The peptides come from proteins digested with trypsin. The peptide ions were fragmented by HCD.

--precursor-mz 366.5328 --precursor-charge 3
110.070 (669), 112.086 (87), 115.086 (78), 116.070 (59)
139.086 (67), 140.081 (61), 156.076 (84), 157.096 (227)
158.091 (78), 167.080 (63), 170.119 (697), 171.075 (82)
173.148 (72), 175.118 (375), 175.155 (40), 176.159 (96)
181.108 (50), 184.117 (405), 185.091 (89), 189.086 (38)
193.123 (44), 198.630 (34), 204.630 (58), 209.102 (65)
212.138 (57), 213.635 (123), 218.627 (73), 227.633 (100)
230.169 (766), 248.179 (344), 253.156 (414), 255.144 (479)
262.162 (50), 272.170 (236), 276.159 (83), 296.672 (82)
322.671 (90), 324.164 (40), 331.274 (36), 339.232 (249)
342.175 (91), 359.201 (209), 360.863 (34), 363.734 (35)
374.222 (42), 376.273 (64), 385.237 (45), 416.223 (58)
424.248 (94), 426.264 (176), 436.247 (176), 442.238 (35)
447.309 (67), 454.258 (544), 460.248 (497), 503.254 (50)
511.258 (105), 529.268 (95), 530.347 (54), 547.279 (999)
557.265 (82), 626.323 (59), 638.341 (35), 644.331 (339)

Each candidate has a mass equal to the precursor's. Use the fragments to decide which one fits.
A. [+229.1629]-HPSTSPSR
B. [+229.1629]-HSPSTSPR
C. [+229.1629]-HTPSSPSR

Option B, [+229.1629]-HSPSTSPR. The counts of b and y ions that match are 5 for A, 12 for B and 3 for C.

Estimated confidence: 0.99
Labelled peaks:
110.070: imm. H
112.086: imm. R-NH3
157.096: internal SP-CO
158.091: y1-NH3
167.080: internal SP-H2O
171.075: internal ST-H2O
175.118: y1
184.117: b1^2
185.091: internal SP
189.086: internal ST
218.627: b2-H2O^2
227.633: b2^2
230.169: cleaved tag
255.144: y2-NH3
272.170: y2
276.159: b3^2
322.671: y6^2
339.232: a1
342.175: y3-NH3
359.201: y3
426.264: a2
436.247: b2-H2O
442.238: y4-H2O
454.258: b2
460.248: y4
529.268: y5-H2O
547.279: y5
626.323: y6-H2O
638.341: b4
644.331: y6